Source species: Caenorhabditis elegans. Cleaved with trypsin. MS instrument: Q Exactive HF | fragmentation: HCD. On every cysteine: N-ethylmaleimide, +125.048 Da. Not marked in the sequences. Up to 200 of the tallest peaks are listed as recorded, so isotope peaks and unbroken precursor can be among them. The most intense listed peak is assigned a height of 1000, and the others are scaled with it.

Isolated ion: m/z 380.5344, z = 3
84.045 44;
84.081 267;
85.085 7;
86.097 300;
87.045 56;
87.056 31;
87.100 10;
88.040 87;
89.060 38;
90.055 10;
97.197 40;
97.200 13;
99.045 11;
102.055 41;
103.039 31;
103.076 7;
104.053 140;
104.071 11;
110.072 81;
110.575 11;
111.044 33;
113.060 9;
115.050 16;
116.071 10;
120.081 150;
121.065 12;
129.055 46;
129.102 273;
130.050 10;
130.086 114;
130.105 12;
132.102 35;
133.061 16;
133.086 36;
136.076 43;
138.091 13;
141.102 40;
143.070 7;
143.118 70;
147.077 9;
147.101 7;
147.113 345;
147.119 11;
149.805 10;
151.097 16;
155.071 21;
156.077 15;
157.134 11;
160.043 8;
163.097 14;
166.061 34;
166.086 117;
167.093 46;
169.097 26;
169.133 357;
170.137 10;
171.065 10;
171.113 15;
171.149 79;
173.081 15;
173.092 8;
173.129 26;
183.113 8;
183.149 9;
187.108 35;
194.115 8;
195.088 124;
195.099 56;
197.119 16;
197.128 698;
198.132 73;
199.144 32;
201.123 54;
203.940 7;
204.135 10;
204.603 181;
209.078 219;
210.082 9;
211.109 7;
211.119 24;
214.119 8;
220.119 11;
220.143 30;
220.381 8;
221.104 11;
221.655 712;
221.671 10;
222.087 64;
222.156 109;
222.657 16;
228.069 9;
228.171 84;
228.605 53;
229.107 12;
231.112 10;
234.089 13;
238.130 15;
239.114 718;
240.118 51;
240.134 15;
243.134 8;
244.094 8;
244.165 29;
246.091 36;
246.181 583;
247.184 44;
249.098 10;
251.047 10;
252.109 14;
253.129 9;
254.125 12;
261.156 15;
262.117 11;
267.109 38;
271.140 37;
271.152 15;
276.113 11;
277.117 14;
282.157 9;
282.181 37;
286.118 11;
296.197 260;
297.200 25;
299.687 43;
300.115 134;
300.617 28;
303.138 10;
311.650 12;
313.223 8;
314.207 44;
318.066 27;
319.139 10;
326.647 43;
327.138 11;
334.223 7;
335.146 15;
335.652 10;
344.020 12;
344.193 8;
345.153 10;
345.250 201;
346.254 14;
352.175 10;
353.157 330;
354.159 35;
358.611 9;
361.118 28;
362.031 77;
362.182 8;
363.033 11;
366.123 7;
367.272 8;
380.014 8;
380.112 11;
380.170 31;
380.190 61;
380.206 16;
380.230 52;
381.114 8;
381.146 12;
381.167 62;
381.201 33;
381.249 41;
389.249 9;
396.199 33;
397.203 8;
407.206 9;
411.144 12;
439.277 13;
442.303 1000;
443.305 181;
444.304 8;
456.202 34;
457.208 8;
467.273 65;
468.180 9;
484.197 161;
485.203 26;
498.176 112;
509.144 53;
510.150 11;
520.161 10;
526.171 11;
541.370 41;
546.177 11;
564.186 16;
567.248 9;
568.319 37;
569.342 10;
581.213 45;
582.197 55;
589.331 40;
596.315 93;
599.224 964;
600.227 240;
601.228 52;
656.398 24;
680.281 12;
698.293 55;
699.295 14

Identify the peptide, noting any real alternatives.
{"THNMDVPVVK": "99%"}

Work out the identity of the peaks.
84.081 K-NH3 immonium
85.085 K-NH3 immonium 13C
87.056 N immonium
88.040 D immonium
104.053 M immonium
110.072 H immonium
129.102 y1-H2O
130.086 y1-NH3
130.105 y1-H2O 13C
147.113 y1
169.133 int. VP-CO
170.137 int. VP-CO 13C
171.149 int. VV-CO
173.129 y3²⁺
197.128 int. VP
198.132 int. VP 13C
199.144 int. VV
211.119 a2
221.104 b2-H2O
221.655 y4²⁺
222.156 y4²⁺ 13C
222.657 y4²⁺ 13C2
228.171 y2-H2O
234.089 b4-NH3²⁺
239.114 b2
240.118 b2 13C
246.091 int. NM
246.181 y2
247.184 y2 13C
252.109 int. HN
296.197 int. VPV
297.200 int. VPV 13C
300.115 b5²⁺
300.617 b5²⁺ 13C
335.146 b3-H2O
345.250 y3
346.254 y3 13C
353.157 b3
354.159 b3 13C
361.118 int. NMD
442.303 y4
443.305 y4 13C
444.304 y4 13C2
456.202 a4
457.208 a4 13C
484.197 b4
485.203 b4 13C
498.176 int. HNMD
541.370 y5
581.213 b5-H2O
582.197 b5-NH3
599.224 b5
600.227 b5 13C
601.228 b5 13C2
656.398 y6
680.281 b6-H2O
698.293 b6
699.295 b6 13C

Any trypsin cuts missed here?
There are none.